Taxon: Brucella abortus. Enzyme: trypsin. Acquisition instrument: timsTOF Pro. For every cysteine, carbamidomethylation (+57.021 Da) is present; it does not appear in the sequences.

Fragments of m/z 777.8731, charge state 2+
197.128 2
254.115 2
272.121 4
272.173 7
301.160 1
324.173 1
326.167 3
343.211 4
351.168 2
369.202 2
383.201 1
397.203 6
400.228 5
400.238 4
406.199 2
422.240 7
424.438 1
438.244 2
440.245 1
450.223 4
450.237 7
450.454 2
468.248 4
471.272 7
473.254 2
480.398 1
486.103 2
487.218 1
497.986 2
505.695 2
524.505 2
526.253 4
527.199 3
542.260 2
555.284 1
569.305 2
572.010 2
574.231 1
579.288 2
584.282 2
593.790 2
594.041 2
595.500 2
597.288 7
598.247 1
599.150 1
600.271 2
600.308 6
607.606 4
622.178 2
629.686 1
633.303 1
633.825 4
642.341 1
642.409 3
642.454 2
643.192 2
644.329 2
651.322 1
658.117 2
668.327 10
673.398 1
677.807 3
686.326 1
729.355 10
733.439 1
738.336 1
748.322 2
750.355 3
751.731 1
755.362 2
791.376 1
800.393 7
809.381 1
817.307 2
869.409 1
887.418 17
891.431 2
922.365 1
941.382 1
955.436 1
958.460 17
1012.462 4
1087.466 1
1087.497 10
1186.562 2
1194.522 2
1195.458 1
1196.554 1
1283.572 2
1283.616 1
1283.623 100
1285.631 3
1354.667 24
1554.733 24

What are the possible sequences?
#1 EAAPVEASAEEAGAPR (prob. 99%)

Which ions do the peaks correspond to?
int(PV) at 197.128, b3-H2O at 254.115, b3 at 272.121, y2 at 272.173, y3 at 343.211, b4-H2O at 351.168, y4-NH3 at 383.201, y4 at 400.228, b5-H2O at 450.237, b5 at 468.248, y5 at 471.272, b6-H2O at 579.288, y12++ at 593.790, b6 at 597.288, y6 at 600.308, y13-H2O++ at 633.303, b7 at 668.327, y7 at 729.355, b8 at 755.362, y8 at 800.393, y9-H2O at 869.409, y9 at 887.418, b10 at 955.436, y10 at 958.460, y11 at 1087.497, y12 at 1186.562, b13-H2O at 1194.522, b14 at 1283.572, y13 at 1283.623, y14 at 1354.667, prec at 1554.733

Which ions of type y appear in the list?
y2, y3, y4, y5, y6, y7, y8, y9, y10, y11, y12, y13 and y14.

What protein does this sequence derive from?
DUF4167 domain-containing protein (BruAb1_1844, Q57B26), residues 206 to 221.

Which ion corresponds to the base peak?
m/z 1283.623 is y13: the last 13 residues (PVEASAEEAGAPR), charge 1+.